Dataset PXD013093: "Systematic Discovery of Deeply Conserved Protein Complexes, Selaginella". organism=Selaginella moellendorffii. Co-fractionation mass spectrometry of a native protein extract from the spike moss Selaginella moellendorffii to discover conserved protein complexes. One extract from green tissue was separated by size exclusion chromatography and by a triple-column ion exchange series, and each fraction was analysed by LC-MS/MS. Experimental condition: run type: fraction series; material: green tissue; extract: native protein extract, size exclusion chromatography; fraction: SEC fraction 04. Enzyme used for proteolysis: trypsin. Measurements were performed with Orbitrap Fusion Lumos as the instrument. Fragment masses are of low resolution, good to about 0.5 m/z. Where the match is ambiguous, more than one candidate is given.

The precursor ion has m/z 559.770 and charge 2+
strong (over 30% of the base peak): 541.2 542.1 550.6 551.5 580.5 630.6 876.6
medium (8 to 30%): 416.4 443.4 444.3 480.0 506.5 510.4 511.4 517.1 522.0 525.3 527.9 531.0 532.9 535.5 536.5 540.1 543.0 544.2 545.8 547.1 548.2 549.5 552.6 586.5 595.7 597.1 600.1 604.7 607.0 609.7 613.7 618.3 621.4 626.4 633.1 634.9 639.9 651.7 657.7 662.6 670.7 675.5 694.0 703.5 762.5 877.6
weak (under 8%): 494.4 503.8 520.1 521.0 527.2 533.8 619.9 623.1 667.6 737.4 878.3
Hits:
* IENSGSDPATK 98%
Molecular formula: C45H75N13O20; Share of listed intensity explained: 22%
Ion assignments: p-H2O++ 550.6; y9+ 876.6; y9+ M+1 877.6; y7+ 675.5; y4+ or a4+ 416.4; y8+ 762.5; b4+ 444.3; b7+ 703.5; y6+ 618.3; y10-H2O++ 494.4